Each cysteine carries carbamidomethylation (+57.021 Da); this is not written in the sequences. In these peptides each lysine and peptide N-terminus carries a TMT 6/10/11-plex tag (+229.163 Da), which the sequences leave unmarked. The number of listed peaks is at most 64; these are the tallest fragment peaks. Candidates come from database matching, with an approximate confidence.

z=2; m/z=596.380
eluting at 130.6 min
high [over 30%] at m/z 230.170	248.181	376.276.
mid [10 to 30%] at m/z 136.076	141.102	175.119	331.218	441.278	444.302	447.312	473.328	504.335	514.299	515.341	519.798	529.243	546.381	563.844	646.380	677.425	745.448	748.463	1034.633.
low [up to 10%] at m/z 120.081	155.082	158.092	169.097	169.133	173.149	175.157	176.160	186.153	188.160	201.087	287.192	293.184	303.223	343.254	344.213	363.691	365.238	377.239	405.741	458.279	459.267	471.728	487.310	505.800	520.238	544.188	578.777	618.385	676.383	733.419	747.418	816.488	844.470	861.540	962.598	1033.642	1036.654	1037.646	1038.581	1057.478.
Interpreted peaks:
- 376.276: y1+
- 447.312: y2+
- 546.381: y3+
- 677.425: y4+
- 748.463: y5+
- 861.540: y6+
- 331.218: b1+
- 444.302: b2+
- 515.341: b3+
- 646.380: b4+
- 745.448: b5+
- 816.488: b6+
- 303.223: a1+
- 618.385: a4+
- 230.170: cleaved tag
First choice: TLAMVAK
How sure: 99%
Lower-ranked matches: none in contention
PTMs: only the fixed ones
Calculated monoisotopic mass: 1190.7463 Da
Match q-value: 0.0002
From protein: Inositol 1,4,5-trisphosphate-gated calcium channel ITPR3 (ITPR3, Q14573)
Position in protein: 1528-1534
Organism: Homo sapiens
Observed mass: 1190.745 Da
Order not shown by the fragments: none

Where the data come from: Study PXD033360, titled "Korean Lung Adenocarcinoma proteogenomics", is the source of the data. The material is from Homo sapiens. Conditions of this sample: material: lung tissue; clinical group: never-smoker lung adenocarcinoma without EGFR or ALK alteration; extract: tryptic peptides, high-pH reversed-phase fraction, global proteome; fraction: 1. Proteins were proteolysed with trypsin. The instrument was Q Exactive, and the fragmentation method was HCD.